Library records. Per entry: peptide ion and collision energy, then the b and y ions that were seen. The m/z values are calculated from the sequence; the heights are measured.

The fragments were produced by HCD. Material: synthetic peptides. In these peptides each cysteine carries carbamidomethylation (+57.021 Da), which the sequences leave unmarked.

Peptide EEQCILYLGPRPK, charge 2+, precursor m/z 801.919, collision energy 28
147.113	2	y1
244.166	10	y2
259.092	6	b2
387.151	11	b3
497.319	26	y4
547.182	21	b4
554.341	100	y5
608.847	8	y10^2+
660.266	18	b5
667.425	52	y6
672.876	40	y11^2+
737.398	10	y12^2+
773.350	15	b6
830.488	81	y7
936.413	13	b7
943.572	95	y8
1049.497	6	b8
1056.656	33	y9
1106.519	3	b9
1216.687	34	y10
1344.746	7	y11
1359.673	5	b11

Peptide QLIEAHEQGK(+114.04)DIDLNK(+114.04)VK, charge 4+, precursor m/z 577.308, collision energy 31
147.113	27	y1
242.150	12	b2
246.181	29	y2
301.685	2	y4^2+
355.234	3	b3
358.227	8	y5^2+
411.211	5	b7^2+
415.740	2	y6^2+
472.282	6	y7^2+
488.319	37	y3
503.751	3	b9^2+
584.639	13	y13^3+
602.362	90	y4
608.318	23	y14^3+
650.865	7	y9^2+
651.333	41	y15^3+
679.375	11	y10^2+
682.334	3	b11^2+
689.027	32	y16^3+
715.446	66	y5
726.722	5	y17^3+
807.926	6	y12^2+
821.415	4	b7
830.473	100	y6
876.455	10	y13^2+
911.974	8	y14^2+
943.557	16	y7
976.495	9	y15^2+
1006.495	4	b9
1058.584	18	y8

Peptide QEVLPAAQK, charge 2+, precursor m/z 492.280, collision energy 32
147.113	22	y1
257.653	11	y5^2+
258.108	11	b2
275.171	8	y2
314.195	3	y6^2+
346.208	10	y3
357.177	7	b3
417.246	7	y4
514.298	100	y5
627.382	23	y6
726.451	19	y7
837.446	2	b8
855.493	4	y8

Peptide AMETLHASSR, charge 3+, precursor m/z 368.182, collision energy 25
175.119	6	y1
203.085	16	b2
262.151	4	y2
279.143	72	y5^2+
332.127	1	b3
335.685	23	y6^2+
349.183	23	y3
386.209	35	y7^2+
420.220	68	y4
450.730	100	y8^2+
516.251	57	y9^2+
557.279	59	y5
670.363	18	y6
771.411	12	y7
900.453	3	y8

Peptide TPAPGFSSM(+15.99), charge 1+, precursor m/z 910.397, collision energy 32
166.053	7	y1
199.108	8	b2
253.085	7	y2
270.145	8	b3
340.117	8	y3
367.198	3	b4
424.219	4	b5
487.186	5	y4
544.207	2	y5
571.287	8	b6
641.260	100	y6
658.320	4	b7
712.297	11	y7
745.352	4	b8
809.350	5	y8

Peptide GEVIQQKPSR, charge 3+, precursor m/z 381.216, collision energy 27
175.119	7	y1
180.106	1	y3^2+
187.071	55	b2
244.153	2	y4^2+
262.151	2	y2
286.140	7	b3
308.182	3	y5^2+
359.204	55	y3
372.212	27	y6^2+
428.754	94	y7^2+
478.288	100	y8^2+
487.299	22	y4
542.809	1	y9^2+
615.357	49	y5
743.416	48	y6
856.500	3	y7

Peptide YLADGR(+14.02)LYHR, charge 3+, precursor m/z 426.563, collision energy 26
175.119	5	y1
277.155	5	b2
408.235	34	y6^2+
465.749	8	y7^2+
501.267	100	y8^2+
557.809	43	y9^2+

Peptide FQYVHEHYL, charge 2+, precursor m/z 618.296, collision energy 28
276.134	83	b2
295.165	27	y2
349.666	3	y5^2+
432.224	19	y3
439.198	26	b3
471.217	33	b7^2+
480.732	14	y7^2+
538.266	4	b4
544.762	13	y8^2+
552.749	29	b8^2+
561.267	12	y4
675.325	7	b5
698.326	41	y5
797.394	30	y6
804.367	12	b6
941.426	40	b7
960.457	100	y7
1088.516	4	y8

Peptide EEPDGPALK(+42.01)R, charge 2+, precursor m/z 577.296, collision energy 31
175.119	5	y1
259.092	9	b2
313.703	4	y5^2+
342.214	4	y6^2+
345.224	9	y2
448.253	100	y8^2+
458.309	9	y3
529.346	6	y4
626.398	20	y5
683.420	50	y6
798.447	28	y7
895.500	34	y8

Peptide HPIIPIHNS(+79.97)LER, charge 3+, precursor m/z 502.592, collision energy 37
175.119	100	y1
235.119	65	b2
304.162	19	y2
348.203	34	b3
404.745	7	b7^2+
417.246	30	y3
418.177	31	y6^2+
461.287	70	b4
523.245	31	y8^2+
579.787	7	y9^2+
671.424	15	b6
698.287	7	y5
835.346	12	y6
1045.483	15	y8

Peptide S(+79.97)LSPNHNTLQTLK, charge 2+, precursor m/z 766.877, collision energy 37
147.113	100	y1
260.197	56	y2
281.090	17	b2
361.245	49	y3
368.122	9	b3
477.772	21	y8^2+
489.303	19	y4
534.793	9	y9^2+
583.320	28	y10^2+
602.387	14	y5
626.836	16	y11^2+
703.435	20	y6
817.478	35	y7
931.367	3	b8
954.537	28	y8
1044.451	3	b9
1068.580	11	y9
1165.632	15	y10
1252.664	3	y11

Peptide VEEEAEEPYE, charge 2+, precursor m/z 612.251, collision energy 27
148.060	52	y1
229.118	20	b2
311.124	46	y2
358.161	11	b3
408.177	100	y3
487.203	12	b4
537.219	19	y4
558.241	22	b5
666.262	1	y5
687.283	28	b6
737.299	2	y6
816.326	51	b7
866.341	1	y7
913.379	14	b8
1076.442	9	b9

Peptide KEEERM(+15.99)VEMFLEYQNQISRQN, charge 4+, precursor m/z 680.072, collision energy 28
133.061	26	y1
261.119	5	y2
309.172	3	y5^2+
417.220	10	y3
430.223	4	y7^2+
504.252	81	y4
516.230	8	b4
524.242	10	b8^2+
589.763	12	b9^2+
617.337	63	y5
658.297	7	b15^3+
663.297	56	b10^2+
672.331	8	b5
700.984	9	b16^3+
719.839	48	b11^2+
745.395	17	y6
770.381	8	y12^2+
784.360	100	b12^2+
859.438	29	y7
865.892	23	b13^2+
929.921	19	b14^2+
986.943	7	b15^2+
1050.972	4	b16^2+